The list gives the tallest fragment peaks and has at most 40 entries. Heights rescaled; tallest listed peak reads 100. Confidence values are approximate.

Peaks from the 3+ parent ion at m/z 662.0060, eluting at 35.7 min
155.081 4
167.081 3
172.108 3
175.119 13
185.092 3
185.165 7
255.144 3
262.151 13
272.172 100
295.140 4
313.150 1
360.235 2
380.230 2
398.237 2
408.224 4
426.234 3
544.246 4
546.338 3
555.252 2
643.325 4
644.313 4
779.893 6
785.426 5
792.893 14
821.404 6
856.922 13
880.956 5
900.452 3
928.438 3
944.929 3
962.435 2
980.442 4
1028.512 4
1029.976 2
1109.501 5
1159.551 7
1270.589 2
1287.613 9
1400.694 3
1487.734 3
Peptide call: AGPSLQMQDLKGTNRDPR (90%)
Mods: none | Calculated monoisotopic mass: 1982.9956 Da | Precursor mass error: +0.3 ppm | Intensity explained: 56% | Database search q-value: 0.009 | Protein match: Pre-mRNA cleavage complex 2 protein Pcf11 (Pcf11, G3X9Z4) | Measured neutral mass: 1982.996 Da | Residues whose order the peaks leave open: A1-S4, Q6-D16
Peaks accounted for: 175.119 y1, 272.172 y2, 779.893 y13++, 313.150 b4, 426.234 b5, 856.922 b16++, 255.144 y2-NH3, 295.140 b4-H2O, 408.224 b5-H2O, 398.237 a5, 155.081 int GP, 167.081 int PS-H2O, 185.092 int PS

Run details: Derived from Mus musculus. Recorded for this sample: material: nuclear extract; extract: GFP-trap immunoprecipitate. Proteins were subjected to digestion with trypsin. Instrument: Q Exactive HF-X (fragmentation by HCD).